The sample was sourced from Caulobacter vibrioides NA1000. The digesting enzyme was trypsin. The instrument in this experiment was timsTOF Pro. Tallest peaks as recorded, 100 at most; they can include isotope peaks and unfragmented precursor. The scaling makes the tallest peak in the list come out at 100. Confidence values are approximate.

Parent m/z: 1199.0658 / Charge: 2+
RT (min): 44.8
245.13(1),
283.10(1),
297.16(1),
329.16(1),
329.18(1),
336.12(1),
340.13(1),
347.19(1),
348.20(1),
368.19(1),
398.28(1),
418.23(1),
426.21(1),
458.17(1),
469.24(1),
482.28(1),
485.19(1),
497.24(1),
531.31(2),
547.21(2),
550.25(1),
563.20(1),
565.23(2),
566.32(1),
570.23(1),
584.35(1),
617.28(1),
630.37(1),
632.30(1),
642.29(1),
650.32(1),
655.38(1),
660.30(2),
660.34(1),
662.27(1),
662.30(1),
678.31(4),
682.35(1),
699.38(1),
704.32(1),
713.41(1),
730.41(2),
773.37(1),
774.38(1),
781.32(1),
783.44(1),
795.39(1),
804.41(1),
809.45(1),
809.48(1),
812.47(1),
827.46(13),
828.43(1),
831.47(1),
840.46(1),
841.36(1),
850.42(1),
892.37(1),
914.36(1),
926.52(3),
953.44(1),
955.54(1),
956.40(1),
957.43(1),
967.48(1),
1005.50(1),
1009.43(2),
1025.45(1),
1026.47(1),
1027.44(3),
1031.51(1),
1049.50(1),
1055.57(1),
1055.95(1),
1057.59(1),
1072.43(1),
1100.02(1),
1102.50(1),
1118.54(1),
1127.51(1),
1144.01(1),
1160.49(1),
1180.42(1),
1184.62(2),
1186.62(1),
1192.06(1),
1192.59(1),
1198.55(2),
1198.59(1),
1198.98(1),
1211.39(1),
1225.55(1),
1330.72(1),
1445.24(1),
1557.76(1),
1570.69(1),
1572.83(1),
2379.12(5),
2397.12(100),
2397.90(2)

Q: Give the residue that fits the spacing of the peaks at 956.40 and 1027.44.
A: Delta = 71.04; match: alanine (A) (residue mass 71.04).

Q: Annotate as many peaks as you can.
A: 347.19 [y3], 418.23 [y4], 531.31 [y5], 730.41 [y8], 827.46 [y9], 926.52 [y10], 1055.57 [y11], 1184.62 [y12], 967.48 [y18^2+], 1031.51 [y20^2+], 336.12 [b3], 565.23 [b6], 678.31 [b7], 841.36 [b8], 956.40 [b9], 1027.44 [b10], 1570.69 [b14], 329.18 [y3-H2O], 584.35 [y6-H2O], 655.38 [y7-H2O], 809.45 [y9-H2O], 547.21 [b6-H2O], 660.30 [b7-H2O], 1009.43 [b10-H2O], 2397.12 [precursor], 297.16 [internal PGAA]

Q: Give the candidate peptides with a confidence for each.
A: YGDAGTIYDAWEQ(deam)VPGAALAEAK
Certainty: 0.99

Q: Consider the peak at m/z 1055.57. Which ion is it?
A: Peak m/z 1055.57 -> y11: the last 11 residues (QVPGAALAEAK), charge 1+.

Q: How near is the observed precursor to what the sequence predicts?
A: Calculated m/z: 1199.0659; error: -0.1 ppm.

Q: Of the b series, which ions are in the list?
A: b3, b6, b7, b8, b9, b10 and b14.